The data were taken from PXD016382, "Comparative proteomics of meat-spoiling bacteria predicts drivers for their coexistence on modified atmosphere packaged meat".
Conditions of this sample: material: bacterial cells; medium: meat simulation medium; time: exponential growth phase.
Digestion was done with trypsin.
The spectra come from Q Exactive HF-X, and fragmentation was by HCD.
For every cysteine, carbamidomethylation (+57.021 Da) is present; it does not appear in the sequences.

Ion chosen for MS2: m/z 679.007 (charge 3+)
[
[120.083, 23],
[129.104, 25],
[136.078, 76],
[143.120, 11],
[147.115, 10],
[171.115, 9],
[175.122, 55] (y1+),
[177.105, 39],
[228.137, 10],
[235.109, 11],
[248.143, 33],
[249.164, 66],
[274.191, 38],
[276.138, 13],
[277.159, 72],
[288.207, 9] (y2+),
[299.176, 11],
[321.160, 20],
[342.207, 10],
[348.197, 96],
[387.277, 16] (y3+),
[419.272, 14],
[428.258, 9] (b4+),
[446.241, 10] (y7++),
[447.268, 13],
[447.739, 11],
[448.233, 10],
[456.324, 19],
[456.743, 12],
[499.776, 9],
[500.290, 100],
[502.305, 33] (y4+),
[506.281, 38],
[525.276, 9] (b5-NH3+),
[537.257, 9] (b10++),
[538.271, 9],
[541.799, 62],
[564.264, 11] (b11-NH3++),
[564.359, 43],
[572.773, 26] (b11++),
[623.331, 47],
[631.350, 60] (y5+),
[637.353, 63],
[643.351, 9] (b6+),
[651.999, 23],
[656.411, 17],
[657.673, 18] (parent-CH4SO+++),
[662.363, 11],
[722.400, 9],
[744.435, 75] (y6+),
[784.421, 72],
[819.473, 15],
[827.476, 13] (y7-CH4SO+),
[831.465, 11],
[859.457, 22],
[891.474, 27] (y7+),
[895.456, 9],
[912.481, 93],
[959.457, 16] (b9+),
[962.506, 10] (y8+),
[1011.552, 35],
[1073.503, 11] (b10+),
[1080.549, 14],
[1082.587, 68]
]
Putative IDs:
1. KADLNTSNDNAM[+15.9949]LEDVIR	confident
Modified residues: oxidation on M12 | Molecular formula: C82H139N25O33S | Theoretical neutral mass: 2033.9688 Da | Explained intensity: 23% | Bond coverage: 11 of 17 | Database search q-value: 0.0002 | Measured neutral mass: 2033.999 Da | Order not shown by the fragments: K1-L4, N5-T6, S7-D9
Probable co-eluting peptide: IYAVQFHPEVR, 2+, precursor 679.87. Ions: y2+ 274.19, b2+ 277.16, b3+ 348.20, b4+ 447.27, y4+ 500.29, y5+ 637.35, b6+ 722.40, y6+ 784.42, b7+ 859.46, y7+ 912.48, y8+ 1011.55, y9+ 1082.59